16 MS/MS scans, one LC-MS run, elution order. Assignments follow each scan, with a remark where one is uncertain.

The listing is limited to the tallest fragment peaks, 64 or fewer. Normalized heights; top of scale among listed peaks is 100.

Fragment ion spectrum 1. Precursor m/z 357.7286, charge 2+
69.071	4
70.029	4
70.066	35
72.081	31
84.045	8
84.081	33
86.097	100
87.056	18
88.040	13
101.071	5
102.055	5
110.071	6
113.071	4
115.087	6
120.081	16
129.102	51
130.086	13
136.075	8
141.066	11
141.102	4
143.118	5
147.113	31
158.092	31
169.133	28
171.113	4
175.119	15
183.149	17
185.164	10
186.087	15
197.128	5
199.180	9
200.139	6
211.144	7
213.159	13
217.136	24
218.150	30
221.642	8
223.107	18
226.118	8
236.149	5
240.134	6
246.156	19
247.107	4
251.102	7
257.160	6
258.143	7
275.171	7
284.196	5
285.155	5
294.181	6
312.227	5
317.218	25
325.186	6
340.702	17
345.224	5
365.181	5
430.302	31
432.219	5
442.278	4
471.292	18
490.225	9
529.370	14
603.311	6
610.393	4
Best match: NAVIVAK [98%]
Peak assignments: [(72.081, "imm. V"), (84.081, "imm. K-NH3"), (86.097, "imm. L/I"), (87.056, "a1"), (129.102, "y1-H2O"), (130.086, "y1-NH3"), (147.113, "y1"), (158.092, "a2"), (186.087, "b2"), (200.139, "y2-H2O"), (218.150, "y2"), (257.160, "a3"), (284.196, "internal-AVI"), (285.155, "b3"), (312.227, "internal-VIV"), (317.218, "y3"), (430.302, "y4"), (529.370, "y5")]

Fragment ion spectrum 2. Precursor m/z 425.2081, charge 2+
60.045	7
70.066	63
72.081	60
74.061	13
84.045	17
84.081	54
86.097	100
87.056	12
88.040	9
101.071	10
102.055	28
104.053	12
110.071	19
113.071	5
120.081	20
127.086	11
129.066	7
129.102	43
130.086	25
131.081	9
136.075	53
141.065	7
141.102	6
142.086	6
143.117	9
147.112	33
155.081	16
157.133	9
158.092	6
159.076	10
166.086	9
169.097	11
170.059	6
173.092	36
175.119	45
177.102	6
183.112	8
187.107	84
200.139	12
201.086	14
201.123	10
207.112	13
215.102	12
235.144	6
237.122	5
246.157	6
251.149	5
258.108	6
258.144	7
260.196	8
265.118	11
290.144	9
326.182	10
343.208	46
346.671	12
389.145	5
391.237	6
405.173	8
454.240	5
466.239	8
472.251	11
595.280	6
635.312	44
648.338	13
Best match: DVYEPAR [98%]
Peak assignments: [(70.066, "imm. P"), (72.081, "imm. V"), (84.045, "imm. E-H2O"), (88.040, "a1"), (102.055, "imm. E"), (136.075, "imm. Y"), (158.092, "y1-NH3"), (175.119, "y1"), (187.107, "a2"), (215.102, "b2"), (246.157, "y2"), (326.182, "y3-NH3"), (343.208, "y3"), (454.240, "y4-H2O"), (472.251, "y4"), (635.312, "y5")]

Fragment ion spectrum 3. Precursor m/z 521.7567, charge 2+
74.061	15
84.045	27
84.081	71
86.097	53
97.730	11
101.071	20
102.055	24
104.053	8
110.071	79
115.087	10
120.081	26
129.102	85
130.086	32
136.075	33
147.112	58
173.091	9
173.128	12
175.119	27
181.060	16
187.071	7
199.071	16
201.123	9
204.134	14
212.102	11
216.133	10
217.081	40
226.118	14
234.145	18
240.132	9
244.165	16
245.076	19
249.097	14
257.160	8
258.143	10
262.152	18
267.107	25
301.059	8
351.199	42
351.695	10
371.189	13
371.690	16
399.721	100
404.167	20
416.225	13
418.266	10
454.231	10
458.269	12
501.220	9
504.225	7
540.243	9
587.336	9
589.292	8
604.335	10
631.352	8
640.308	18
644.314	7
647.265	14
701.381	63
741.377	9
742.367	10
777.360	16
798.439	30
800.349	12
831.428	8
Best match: DEPPADGTLK [98%]
Peak assignments: [(74.061, "imm. T"), (84.045, "imm. E-H2O"), (84.081, "imm. K-NH3"), (86.097, "imm. L/I"), (102.055, "imm. E"), (129.102, "y1-H2O"), (130.086, "y1-NH3"), (147.112, "y1"), (217.081, "a2"), (245.076, "b2"), (258.143, "y5-H2O^2"), (351.199, "y7^2"), (399.721, "y8^2"), (418.266, "y4"), (604.335, "y6"), (701.381, "y7"), (798.439, "y8")]

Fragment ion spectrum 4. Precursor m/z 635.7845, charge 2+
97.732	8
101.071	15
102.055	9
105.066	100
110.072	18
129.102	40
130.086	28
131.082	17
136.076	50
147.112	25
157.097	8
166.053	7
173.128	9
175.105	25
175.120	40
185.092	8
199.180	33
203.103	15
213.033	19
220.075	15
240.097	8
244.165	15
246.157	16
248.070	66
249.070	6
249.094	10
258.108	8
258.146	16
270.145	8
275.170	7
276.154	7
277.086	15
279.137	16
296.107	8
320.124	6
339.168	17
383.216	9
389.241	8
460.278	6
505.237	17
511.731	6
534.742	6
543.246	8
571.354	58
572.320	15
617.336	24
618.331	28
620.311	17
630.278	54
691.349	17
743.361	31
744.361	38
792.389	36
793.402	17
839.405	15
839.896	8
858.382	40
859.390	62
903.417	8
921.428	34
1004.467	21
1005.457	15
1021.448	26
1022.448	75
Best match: TTM[Oxidation]ETAC[Carbamidomethyl]ALEK [99%]
Peak assignments: [(102.055, "imm. E"), (129.102, "y1-H2O"), (130.086, "y1-NH3"), (147.112, "y1"), (175.105, "a2"), (185.092, "b2-H2O"), (203.103, "b2"), (258.146, "y2-H2O"), (276.154, "y2"), (389.241, "y3"), (460.278, "y4"), (534.742, "y9^2"), (620.311, "y5"), (691.349, "y6"), (792.389, "y7"), (903.417, "y8-H2O"), (921.428, "y8"), (1004.467, "y9-CH4SO")]

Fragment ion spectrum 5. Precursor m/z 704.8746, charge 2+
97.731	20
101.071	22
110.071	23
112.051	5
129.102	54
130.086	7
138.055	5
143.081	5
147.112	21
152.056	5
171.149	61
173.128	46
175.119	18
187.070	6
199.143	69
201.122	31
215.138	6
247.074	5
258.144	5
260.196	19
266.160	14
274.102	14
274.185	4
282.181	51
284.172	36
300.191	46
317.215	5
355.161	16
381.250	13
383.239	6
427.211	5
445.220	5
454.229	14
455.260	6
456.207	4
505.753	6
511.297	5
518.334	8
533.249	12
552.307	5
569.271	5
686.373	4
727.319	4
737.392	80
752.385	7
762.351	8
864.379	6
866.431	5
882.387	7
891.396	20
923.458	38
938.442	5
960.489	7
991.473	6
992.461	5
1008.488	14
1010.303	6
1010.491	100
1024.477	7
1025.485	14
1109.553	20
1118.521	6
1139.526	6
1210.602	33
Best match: VVTVSGEPEQVHK [99%]
Peak assignments: [(101.071, "imm. Q"), (110.071, "imm. H"), (129.102, "y1-H2O"), (130.086, "y1-NH3"), (147.112, "y1"), (171.149, "a2"), (173.128, "internal-VT-CO"), (187.070, "internal-GE"), (199.143, "b2"), (201.122, "internal-VT"), (266.160, "y2-H2O"), (274.102, "internal-SGE"), (282.181, "b3-H2O"), (284.172, "y2"), (300.191, "b3"), (355.161, "internal-PEQ"), (381.250, "b4-H2O"), (383.239, "y3"), (454.229, "internal-PEQV"), (511.297, "y4"), (737.392, "y6"), (866.431, "y7"), (923.458, "y8"), (1008.488, "b10-H2O"), (1010.491, "y9"), (1109.553, "y10"), (1210.602, "y11")]

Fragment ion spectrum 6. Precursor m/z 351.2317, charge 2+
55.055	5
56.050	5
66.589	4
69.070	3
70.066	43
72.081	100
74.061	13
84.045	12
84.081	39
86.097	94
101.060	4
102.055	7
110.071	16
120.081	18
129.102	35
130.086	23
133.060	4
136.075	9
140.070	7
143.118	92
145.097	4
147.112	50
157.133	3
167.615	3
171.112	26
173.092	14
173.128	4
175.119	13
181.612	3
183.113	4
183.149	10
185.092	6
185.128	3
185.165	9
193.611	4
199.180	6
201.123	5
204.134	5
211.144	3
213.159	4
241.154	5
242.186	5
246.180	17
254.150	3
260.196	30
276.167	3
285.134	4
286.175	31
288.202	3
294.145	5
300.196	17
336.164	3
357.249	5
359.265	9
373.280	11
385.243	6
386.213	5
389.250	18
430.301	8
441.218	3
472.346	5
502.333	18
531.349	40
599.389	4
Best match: AVTALVK [98%]
Peak assignments: [(72.081, "imm. V"), (74.061, "imm. T"), (84.081, "imm. K-NH3"), (86.097, "imm. L/I"), (129.102, "y1-H2O"), (130.086, "y1-NH3"), (143.118, "a2"), (145.097, "internal-TA-CO"), (147.112, "y1"), (157.133, "internal-AL-CO"), (171.112, "b2"), (173.092, "internal-TA"), (173.128, "internal-VT-CO"), (183.113, "internal-VT-H2O"), (185.128, "internal-AL"), (185.165, "internal-LV-CO"), (201.123, "internal-VT"), (213.159, "internal-LV"), (246.180, "y2"), (254.150, "b3-H2O"), (286.175, "internal-TAL"), (359.265, "y3"), (385.243, "internal-VTAL"), (430.301, "y4"), (531.349, "y5")]

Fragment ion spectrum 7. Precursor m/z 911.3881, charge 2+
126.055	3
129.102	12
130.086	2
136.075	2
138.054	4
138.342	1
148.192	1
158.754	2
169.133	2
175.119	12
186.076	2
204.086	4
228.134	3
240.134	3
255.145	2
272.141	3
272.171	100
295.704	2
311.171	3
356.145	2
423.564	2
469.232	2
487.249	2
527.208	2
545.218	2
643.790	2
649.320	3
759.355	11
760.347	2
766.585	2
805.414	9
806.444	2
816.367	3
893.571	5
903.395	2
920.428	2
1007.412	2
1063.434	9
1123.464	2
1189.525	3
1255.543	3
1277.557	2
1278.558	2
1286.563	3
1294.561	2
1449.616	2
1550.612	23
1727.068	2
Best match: KEDGDTIC[Carbamidomethyl]SGPGMSDPR [99%]
Peak assignments: [(175.119, "y1"), (240.134, "b2-H2O"), (255.145, "y2-NH3"), (272.171, "y2"), (356.145, "b3-NH3"), (527.208, "b5-H2O"), (545.218, "b5"), (759.355, "b7"), (816.367, "y8"), (903.395, "y9"), (1063.434, "b10"), (1277.557, "y12"), (1278.558, "y12 13C"), (1449.616, "y14"), (1550.612, "b15")]

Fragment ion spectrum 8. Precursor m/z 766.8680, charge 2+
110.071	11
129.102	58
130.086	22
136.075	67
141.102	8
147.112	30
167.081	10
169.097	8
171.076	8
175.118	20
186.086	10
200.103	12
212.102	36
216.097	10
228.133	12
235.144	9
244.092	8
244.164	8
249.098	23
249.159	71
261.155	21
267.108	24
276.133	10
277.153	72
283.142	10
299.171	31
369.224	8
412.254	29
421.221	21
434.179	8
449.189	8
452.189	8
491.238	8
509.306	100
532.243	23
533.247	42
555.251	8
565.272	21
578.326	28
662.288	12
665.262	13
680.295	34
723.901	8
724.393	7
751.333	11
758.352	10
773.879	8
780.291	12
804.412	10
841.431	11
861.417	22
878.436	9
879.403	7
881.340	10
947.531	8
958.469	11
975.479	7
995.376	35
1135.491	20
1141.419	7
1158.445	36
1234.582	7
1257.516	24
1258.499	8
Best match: QGIVC[Carbamidomethyl]NGALETENK [90%]
Peak assignments: [(129.102, "y1-H2O"), (130.086, "y1-NH3"), (147.112, "y1"), (186.086, "b2"), (261.155, "y2"), (299.171, "b3"), (491.238, "y4"), (758.352, "precursor-NH3^2"), (804.412, "y7"), (861.417, "y8"), (975.479, "y9"), (1135.491, "y10"), (1234.582, "y11")]

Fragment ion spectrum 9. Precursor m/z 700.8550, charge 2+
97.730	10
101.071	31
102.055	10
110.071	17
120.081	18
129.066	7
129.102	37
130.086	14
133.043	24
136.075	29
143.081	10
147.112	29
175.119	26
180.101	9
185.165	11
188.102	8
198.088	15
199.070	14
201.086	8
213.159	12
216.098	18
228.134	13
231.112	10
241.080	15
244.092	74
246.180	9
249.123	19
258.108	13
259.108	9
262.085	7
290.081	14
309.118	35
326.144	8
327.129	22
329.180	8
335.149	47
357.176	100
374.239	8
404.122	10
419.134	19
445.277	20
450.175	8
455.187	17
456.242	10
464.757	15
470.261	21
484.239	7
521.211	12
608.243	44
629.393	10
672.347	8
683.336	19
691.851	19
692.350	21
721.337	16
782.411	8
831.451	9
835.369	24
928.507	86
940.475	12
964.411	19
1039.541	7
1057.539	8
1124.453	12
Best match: QSQEPSDALAQVK [99%]
Peak assignments: [(101.071, "a1"), (102.055, "imm. E"), (129.102, "y1-H2O"), (130.086, "y1-NH3"), (147.112, "y1"), (188.102, "a2"), (198.088, "b2-H2O"), (199.070, "b2-NH3"), (216.098, "b2"), (246.180, "y2"), (326.144, "b3-H2O"), (327.129, "b3-NH3"), (374.239, "y3"), (445.277, "y4"), (455.187, "b4-H2O"), (456.242, "y9-NH3^2"), (464.757, "y9^2"), (484.239, "internal-PSDAL"), (629.393, "y6"), (691.851, "precursor-H2O^2"), (692.350, "precursor-H2O^2 13C"), (831.451, "y8"), (928.507, "y9"), (1039.541, "y10-H2O"), (1057.539, "y10")]
Further peaks fit a co-eluting peptide: EFC[Carbamidomethyl]ENLSADC[Carbamidomethyl]R (2+, m/z 700.78): y1 175.119, y2 335.149, y3 450.175, y4 521.211, y5 608.243, y7 835.369, y8 964.411

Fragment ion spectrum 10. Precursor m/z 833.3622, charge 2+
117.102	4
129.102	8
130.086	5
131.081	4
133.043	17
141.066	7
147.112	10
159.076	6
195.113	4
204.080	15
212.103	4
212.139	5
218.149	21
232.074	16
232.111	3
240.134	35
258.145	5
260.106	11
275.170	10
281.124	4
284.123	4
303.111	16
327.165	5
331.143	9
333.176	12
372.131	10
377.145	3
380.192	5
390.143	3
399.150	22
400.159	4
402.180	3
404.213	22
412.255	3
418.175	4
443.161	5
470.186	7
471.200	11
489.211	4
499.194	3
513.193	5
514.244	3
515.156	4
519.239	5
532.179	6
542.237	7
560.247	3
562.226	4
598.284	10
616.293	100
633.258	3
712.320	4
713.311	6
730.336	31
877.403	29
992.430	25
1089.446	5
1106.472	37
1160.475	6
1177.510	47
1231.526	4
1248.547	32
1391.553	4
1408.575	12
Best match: GTVC[Carbamidomethyl]AANDFNPDADAK [99%]
Peak assignments: [(129.102, "y1-H2O"), (130.086, "y1-NH3"), (131.081, "a2"), (133.043, "imm. C(cam)"), (141.066, "b2-H2O"), (147.112, "y1"), (159.076, "b2"), (204.080, "internal-C[Carbamidomethyl]A-CO"), (212.103, "internal-NP"), (218.149, "y2"), (232.074, "internal-C[Carbamidomethyl]A"), (232.111, "internal-VC[Carbamidomethyl]-CO"), (240.134, "b3-H2O"), (258.145, "b3"), (260.106, "internal-VC[Carbamidomethyl]"), (284.123, "internal-PDA"), (303.111, "internal-C[Carbamidomethyl]AA"), (331.143, "internal-VC[Carbamidomethyl]A"), (333.176, "y3"), (377.145, "internal-NDF"), (399.150, "internal-PDAD"), (402.180, "internal-VC[Carbamidomethyl]AA"), (404.213, "y4"), (418.175, "b4"), (470.186, "internal-PDADA"), (471.200, "b5-H2O"), (489.211, "b5"), (519.239, "y5"), (542.237, "b6-H2O"), (560.247, "b6"), (598.284, "y6-H2O"), (616.293, "y6"), (712.320, "y7-H2O"), (713.311, "y7-NH3"), (730.336, "y7"), (877.403, "y8"), (992.430, "y9"), (1089.446, "y10-NH3"), (1106.472, "y10"), (1160.475, "y11-NH3"), (1177.510, "y11"), (1231.526, "y12-NH3"), (1248.547, "y12"), (1391.553, "y13-NH3"), (1408.575, "y13")]

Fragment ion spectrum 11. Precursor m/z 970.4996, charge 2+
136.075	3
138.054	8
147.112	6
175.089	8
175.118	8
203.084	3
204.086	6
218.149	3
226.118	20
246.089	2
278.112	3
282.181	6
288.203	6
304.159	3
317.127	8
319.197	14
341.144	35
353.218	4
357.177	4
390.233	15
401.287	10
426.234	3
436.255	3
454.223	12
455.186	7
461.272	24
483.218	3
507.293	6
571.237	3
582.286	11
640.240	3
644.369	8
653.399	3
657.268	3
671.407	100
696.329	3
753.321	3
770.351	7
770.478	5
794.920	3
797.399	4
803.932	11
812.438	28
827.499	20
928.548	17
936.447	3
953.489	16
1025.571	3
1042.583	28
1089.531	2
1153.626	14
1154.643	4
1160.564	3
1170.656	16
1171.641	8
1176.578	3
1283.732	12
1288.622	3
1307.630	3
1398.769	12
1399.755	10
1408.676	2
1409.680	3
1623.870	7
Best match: AMNPQDLQNTGVPIAATAK [99%]
Peak assignments: [(147.112, "y1"), (175.089, "a2"), (203.084, "b2"), (218.149, "y2"), (226.118, "internal-PQ"), (246.089, "internal-MN"), (282.181, "internal-PIA"), (317.127, "b3"), (319.197, "y3"), (341.144, "internal-PQD"), (353.218, "internal-PIAA"), (357.177, "internal-QDL"), (390.233, "y4"), (455.186, "internal-NPQD"), (461.272, "y5"), (582.286, "internal-PQDLQ"), (640.240, "b6-NH3"), (653.399, "y7-H2O"), (657.268, "b6"), (671.407, "y7"), (696.329, "internal-PQDLQN"), (753.321, "b7-NH3"), (770.351, "b7"), (770.478, "y8"), (803.932, "y16-NH3^2"), (812.438, "y16^2"), (827.499, "y9"), (928.548, "y10"), (1025.571, "y11-NH3"), (1042.583, "y11"), (1153.626, "y12-NH3"), (1170.656, "y12"), (1283.732, "y13"), (1398.769, "y14"), (1623.870, "y16")]

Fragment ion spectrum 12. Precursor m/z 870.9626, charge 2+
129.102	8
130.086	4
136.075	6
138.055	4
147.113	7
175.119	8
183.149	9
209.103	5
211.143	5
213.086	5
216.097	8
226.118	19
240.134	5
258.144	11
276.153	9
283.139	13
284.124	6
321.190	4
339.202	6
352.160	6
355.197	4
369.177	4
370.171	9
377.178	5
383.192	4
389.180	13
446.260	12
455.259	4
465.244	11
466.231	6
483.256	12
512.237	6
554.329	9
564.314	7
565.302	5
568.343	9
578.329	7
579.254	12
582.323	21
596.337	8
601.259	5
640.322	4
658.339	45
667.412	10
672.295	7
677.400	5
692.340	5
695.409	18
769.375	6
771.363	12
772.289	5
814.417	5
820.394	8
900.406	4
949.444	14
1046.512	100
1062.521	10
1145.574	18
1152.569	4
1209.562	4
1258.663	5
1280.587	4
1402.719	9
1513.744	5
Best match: LPQGSLVPYQPDAVEK [99%]
Peak assignments: [(129.102, "y1-H2O"), (130.086, "y1-NH3"), (136.075, "imm. Y"), (147.113, "y1"), (183.149, "a2"), (211.143, "b2"), (213.086, "internal-PD"), (226.118, "internal-PQ"), (258.144, "y2-H2O"), (276.153, "y2"), (283.139, "internal-PQG"), (284.124, "internal-PDA"), (321.190, "b3-H2O"), (339.202, "b3"), (370.171, "internal-PQGS"), (383.192, "internal-PDAV"), (389.180, "internal-PYQ"), (446.260, "y4"), (455.259, "a5"), (465.244, "b5-H2O"), (466.231, "b5-NH3"), (483.256, "b5"), (512.237, "internal-PDAVE"), (568.343, "a6"), (578.329, "b6-H2O"), (582.323, "internal-PQGSLV"), (596.337, "b6"), (601.259, "internal-PYQPD"), (640.322, "y6-H2O"), (658.339, "y6"), (667.412, "a7"), (672.295, "internal-PYQPDA"), (677.400, "b7-H2O"), (695.409, "b7"), (769.375, "y7-NH3"), (814.417, "y15^2"), (1046.512, "y9"), (1145.574, "y10"), (1258.663, "y11"), (1402.719, "y13"), (1513.744, "y14-NH3")]

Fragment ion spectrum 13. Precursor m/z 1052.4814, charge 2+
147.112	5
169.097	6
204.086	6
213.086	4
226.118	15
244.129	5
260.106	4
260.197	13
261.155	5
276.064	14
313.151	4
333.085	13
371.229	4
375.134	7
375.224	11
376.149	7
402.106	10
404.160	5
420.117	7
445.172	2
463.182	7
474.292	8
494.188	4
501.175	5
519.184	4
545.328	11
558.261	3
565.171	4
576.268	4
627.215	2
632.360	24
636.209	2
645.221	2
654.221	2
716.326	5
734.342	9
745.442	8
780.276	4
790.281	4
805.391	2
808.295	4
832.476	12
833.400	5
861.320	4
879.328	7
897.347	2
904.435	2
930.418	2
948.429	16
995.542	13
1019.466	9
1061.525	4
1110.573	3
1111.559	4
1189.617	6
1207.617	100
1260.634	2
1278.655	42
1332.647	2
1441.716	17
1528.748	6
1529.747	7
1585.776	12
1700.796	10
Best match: GSVC[Carbamidomethyl]DGSYAPDYSLSAVDLK [99%]
Peak assignments: [(147.112, "y1"), (169.097, "internal-AP"), (213.086, "internal-PD"), (226.118, "b3-H2O"), (244.129, "b3"), (260.106, "internal-VC[Carbamidomethyl]"), (260.197, "y2"), (276.064, "internal-C[Carbamidomethyl]D"), (333.085, "internal-C[Carbamidomethyl]DG"), (371.229, "internal-LSAV"), (375.134, "internal-VC[Carbamidomethyl]D"), (375.224, "y3"), (376.149, "internal-PDY"), (404.160, "b4"), (420.117, "internal-C[Carbamidomethyl]DGS"), (463.182, "internal-PDYS"), (474.292, "y4"), (501.175, "b5-H2O"), (519.184, "b5"), (545.328, "y5"), (576.268, "internal-PDYSL"), (632.360, "y6"), (745.442, "y7"), (808.295, "b8-H2O"), (832.476, "y8"), (879.328, "b9-H2O"), (897.347, "b9"), (995.542, "y9"), (1110.573, "y10"), (1189.617, "y11-H2O"), (1207.617, "y11"), (1260.634, "y12-H2O"), (1278.655, "y12"), (1441.716, "y13"), (1528.748, "y14"), (1529.747, "y14 13C"), (1585.776, "y15"), (1700.796, "y16")]

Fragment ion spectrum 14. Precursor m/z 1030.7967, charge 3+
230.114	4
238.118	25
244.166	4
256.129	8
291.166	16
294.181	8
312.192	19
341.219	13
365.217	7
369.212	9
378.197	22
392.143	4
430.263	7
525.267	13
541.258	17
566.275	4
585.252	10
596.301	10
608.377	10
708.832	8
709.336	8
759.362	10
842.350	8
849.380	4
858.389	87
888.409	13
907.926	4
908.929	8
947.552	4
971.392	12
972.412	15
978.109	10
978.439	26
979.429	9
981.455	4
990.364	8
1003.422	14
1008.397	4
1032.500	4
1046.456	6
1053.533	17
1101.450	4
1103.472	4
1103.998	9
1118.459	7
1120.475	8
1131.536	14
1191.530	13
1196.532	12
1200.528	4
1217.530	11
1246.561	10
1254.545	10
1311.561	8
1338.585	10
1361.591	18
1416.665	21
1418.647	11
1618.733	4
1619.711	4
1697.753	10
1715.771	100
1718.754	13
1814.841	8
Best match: ASPITNDGEDEFVPSDGLDKDEYAFSSGK [99%]
Peak assignments: [(238.118, "b3-H2O"), (256.129, "b3"), (291.166, "y3"), (294.181, "internal-PIT-H2O"), (312.192, "internal-PIT"), (341.219, "a4"), (369.212, "b4"), (378.197, "y4"), (392.143, "internal-DEF"), (525.267, "y5"), (541.258, "internal-PITND"), (566.275, "y10^2"), (585.252, "internal-PSDGLD"), (596.301, "y6"), (708.832, "y13^2"), (709.336, "y13^2 13C"), (759.362, "y7"), (849.380, "y16-H2O^2"), (858.389, "y16^2"), (888.409, "y8"), (907.926, "y17^2"), (978.109, "y27^3"), (978.439, "y27^3 13C"), (981.455, "y18^2"), (1003.422, "y9"), (1131.536, "y10"), (1196.532, "y22^2"), (1246.561, "y11"), (1361.591, "y25^2"), (1416.665, "y13"), (1618.733, "y15"), (1697.753, "y16-H2O"), (1715.771, "y16"), (1814.841, "y17")]

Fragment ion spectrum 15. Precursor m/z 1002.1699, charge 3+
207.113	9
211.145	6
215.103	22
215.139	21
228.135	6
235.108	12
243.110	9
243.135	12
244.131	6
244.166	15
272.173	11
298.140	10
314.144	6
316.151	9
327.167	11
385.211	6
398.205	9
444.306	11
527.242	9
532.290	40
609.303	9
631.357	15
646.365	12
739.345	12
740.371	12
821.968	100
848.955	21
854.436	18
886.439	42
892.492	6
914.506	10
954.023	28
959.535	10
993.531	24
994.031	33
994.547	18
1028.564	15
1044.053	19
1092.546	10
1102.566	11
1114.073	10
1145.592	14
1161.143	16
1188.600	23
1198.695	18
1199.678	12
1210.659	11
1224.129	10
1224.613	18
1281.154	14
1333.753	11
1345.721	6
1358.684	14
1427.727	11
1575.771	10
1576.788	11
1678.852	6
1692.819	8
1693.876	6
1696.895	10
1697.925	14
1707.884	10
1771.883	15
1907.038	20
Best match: ESSFDVILSGVVPGSTSLHSAEVLAEM[Oxidation]AR [60%]; alternatively other [40%]
Peak assignments: [(854.436, "y17-CH4SO^2"), (886.439, "y17^2"), (1092.546, "y10"), (1114.073, "y22^2"), (1575.771, "b16"), (1576.788, "b16 13C"), (1771.883, "y17")]

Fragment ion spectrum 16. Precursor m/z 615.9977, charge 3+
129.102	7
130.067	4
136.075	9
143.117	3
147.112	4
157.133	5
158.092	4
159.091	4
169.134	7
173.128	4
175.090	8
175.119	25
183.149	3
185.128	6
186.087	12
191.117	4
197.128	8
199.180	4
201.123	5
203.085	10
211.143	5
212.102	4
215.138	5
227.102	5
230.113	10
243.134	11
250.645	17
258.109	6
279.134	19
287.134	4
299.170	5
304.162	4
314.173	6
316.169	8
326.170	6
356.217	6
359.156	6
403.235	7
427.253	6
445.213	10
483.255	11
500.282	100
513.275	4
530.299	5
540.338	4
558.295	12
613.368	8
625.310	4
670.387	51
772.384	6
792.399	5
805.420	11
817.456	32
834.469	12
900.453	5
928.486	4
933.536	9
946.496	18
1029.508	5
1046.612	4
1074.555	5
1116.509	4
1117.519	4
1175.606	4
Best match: MALELLTQEFGIPVER [99%]
Peak assignments: [(157.133, "internal-AL-CO"), (158.092, "y1-NH3"), (169.134, "internal-PV-CO"), (175.090, "a2"), (175.119, "y1"), (183.149, "internal-IP-CO"), (185.128, "internal-AL"), (197.128, "internal-PV"), (203.085, "b2"), (211.143, "internal-IP"), (212.102, "internal-TQ-H2O"), (215.138, "internal-LT"), (230.113, "internal-TQ"), (243.134, "internal-LE"), (250.645, "y4^2"), (258.109, "internal-QE"), (287.134, "y2-NH3"), (304.162, "y2"), (314.173, "internal-ALE"), (316.169, "b3"), (326.170, "internal-PVE"), (356.217, "internal-LEL"), (359.156, "internal-TQE"), (427.253, "internal-ALEL"), (445.213, "b4"), (483.255, "y4-NH3"), (500.282, "y4"), (530.299, "a5"), (558.295, "b5"), (613.368, "y5"), (670.387, "y6"), (817.456, "y7"), (928.486, "y8-H2O"), (946.496, "y8"), (1074.555, "y9"), (1175.606, "y10")]

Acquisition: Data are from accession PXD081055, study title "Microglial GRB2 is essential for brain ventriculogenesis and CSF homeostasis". Biological source: Mus musculus. The study asks how loss of the adaptor protein GRB2 in microglia affects brain development and cerebrospinal fluid homeostasis. Whole brains from control (Grb2 fl/fl) mice and hydrocephalic mice with microglia-specific Grb2 deletion (Cx3cr1-Cre Grb2 fl/fl) were compared by label-free proteomics. The sample: material: whole brain; genotype: wild type (Grb2 fl/fl control). Cleavage enzyme: trypsin. Setup: Q Exactive Plus, HCD.